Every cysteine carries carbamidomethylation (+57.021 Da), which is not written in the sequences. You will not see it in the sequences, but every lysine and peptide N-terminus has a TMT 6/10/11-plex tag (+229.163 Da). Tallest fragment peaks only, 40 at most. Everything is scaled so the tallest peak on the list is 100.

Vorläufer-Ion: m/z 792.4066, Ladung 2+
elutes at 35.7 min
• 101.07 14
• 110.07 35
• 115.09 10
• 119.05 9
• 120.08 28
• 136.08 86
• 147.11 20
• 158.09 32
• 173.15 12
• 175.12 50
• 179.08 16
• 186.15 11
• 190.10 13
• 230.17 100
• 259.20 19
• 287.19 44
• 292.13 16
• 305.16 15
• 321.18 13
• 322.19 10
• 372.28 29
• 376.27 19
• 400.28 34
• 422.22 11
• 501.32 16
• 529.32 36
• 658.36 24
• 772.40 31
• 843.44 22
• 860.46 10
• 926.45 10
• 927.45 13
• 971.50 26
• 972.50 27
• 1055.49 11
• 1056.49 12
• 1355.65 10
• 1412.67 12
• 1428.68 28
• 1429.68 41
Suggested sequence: GLEENAQYQFR (0.99)
Mods: only the fixed ones | Chemical formula: C67[13C]4H107N18[15N]O22 | Calculated mass: 1582.7943 Da | Precursor mass error: +2.8 ppm | Share of listed intensity explained: 71% | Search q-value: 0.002 | Protein's organism: Mus musculus | Peptide ends: one end was not made by the enzyme | Order taken from the database: Y8-Q9
Annotation: 230.17 = cleaved tag, 136.08 = imm. Y, 175.12 = y1, 287.19 = b1, 529.32 = b3, 400.28 = b2, 158.09 = y1-NH3, 772.40 = b5, 372.28 = a2, 120.08 = imm. F, 972.50 = b7 iso1, 971.50 = b7, 658.36 = b4, 843.44 = b6, 259.20 = a1, 501.32 = a3, 292.13 = internal QY, 305.16 = y2-NH3, 101.07 = imm. Q, 1056.49 = y8 iso1, 1055.49 = y8, 926.45 = y7, 322.19 = y2

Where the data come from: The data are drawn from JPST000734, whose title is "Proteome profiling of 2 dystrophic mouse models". This one is from Mus musculus. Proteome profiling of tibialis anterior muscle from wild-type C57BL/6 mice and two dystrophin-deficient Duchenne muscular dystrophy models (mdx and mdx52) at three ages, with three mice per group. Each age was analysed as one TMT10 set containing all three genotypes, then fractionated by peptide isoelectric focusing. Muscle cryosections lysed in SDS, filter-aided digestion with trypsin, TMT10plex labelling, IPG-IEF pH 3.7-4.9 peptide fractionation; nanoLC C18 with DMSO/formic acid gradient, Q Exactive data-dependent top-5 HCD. The sample: strain: C57BL/6 background; material: tibialis anterior muscle; health: mixed: healthy and Duchenne muscular dystrophy models; time: 80 weeks of age; multiplexed genotypes: wild type, mdx, mdx52 (3 mice each); fraction: IEF fraction 46. The protein sample was treated with trypsin for digestion. For these measurements the instrument was Q Exactive and fragmentation was done by HCD.